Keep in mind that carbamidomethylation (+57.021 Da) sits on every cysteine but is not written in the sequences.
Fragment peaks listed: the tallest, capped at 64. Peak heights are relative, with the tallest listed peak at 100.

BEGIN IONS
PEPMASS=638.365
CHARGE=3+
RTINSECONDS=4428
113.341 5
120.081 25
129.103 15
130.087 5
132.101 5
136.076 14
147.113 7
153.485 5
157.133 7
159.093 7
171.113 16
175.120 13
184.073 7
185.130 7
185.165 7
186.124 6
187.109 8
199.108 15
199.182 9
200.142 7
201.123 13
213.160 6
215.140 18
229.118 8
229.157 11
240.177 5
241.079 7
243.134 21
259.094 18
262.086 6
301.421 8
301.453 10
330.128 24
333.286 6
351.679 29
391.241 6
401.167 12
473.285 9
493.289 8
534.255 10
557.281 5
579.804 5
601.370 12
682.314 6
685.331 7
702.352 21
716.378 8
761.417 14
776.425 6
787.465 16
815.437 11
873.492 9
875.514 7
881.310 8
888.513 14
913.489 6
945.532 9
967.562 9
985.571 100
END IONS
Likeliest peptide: IEVVNM(ox)LIPTSVVDIVR
ID confidence: 0.99
Runners-up: none
Modified residues: oxidation on M6 | Elemental formula: C85H149N21O26S | Bonds covered: 8 of 16 | Observed mass: 1912.073 Da | Order not shown by the fragments: I1-E2, V3-M6, S11-V12, V13-V16
Annotation: y1 at 175.120; a2 at 215.140; b2 at 243.134; y9(2+) at 493.289; y5 at 601.370; b6-NH3 at 685.331; b6 at 702.352; y7 at 787.465; b7 at 815.437; y8 at 888.513; y9-H2O at 967.562; y9 at 985.571

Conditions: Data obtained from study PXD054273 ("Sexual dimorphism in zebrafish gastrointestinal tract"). This sample is of Danio rerio origin. Enzyme used for proteolysis: trypsin. Acquired on Q Exactive HF with HCD.